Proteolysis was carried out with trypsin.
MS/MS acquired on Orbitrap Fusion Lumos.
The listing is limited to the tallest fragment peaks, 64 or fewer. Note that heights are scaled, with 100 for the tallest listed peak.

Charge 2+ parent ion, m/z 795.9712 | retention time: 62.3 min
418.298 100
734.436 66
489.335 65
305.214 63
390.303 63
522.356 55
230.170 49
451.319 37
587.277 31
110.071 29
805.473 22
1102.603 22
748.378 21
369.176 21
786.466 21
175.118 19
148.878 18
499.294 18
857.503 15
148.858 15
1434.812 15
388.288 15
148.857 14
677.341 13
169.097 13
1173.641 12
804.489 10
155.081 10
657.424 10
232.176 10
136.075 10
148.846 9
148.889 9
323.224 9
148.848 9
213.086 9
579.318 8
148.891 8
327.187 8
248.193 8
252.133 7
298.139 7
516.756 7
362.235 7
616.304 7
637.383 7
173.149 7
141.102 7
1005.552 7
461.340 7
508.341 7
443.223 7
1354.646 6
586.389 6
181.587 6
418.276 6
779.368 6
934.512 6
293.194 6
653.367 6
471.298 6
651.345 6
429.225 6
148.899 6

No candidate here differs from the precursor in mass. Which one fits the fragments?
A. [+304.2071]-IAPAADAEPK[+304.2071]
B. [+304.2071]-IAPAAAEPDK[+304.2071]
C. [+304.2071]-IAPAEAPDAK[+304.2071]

Answer: C
Matched b and y ions per candidate: 9 for A, 9 for B and 15 for C.

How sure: high
Annotation: 141.10 int AP-CO | 169.10 int AP | 213.09 int PD | 298.14 int PAE | 305.21 cleaved tag | 369.18 int APAE | 390.30 a1 | 418.30 b1 | 451.32 y1 | 461.34 a2 | 489.34 b2 | 522.36 y2 | 586.39 b3 | 637.38 y3 | 657.42 b4 | 734.44 y4 | 786.47 b5 | 805.47 y5 | 857.50 b6 | 934.51 y6 | 1005.55 y7 | 1102.60 y8 | 1173.64 y9